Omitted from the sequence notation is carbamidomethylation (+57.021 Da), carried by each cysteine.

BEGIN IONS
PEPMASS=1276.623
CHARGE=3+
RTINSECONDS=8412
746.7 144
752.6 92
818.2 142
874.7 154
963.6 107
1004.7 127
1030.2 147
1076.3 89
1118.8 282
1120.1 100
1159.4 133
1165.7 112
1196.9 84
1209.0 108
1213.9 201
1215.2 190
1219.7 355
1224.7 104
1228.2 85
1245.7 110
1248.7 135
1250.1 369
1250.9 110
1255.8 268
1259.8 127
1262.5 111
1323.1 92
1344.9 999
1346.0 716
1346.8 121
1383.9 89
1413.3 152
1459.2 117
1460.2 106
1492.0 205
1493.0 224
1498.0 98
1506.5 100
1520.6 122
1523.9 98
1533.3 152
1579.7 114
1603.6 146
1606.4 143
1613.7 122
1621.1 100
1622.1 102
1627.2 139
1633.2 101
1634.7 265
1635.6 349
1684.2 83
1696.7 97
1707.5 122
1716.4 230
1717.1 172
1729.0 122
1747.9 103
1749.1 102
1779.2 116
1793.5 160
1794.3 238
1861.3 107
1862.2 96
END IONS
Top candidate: not identified

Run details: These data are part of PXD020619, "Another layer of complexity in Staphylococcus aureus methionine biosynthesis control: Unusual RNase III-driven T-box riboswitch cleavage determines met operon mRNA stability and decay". The sample derives from Staphylococcus aureus subsp. aureus str. Newman. Conditions of this sample: strain: Newman; material: cells; medium: chemically defined medium without methionine; treatment: methionine addition after methionine deprivation; dose: 10 mM methionine; time: 60 min after methionine addition; method: Orbitrap Elite, label-free. Enzyme: trypsin. Precursor fragmentation: CID. Fragment masses are of low resolution, good to about 0.5 m/z.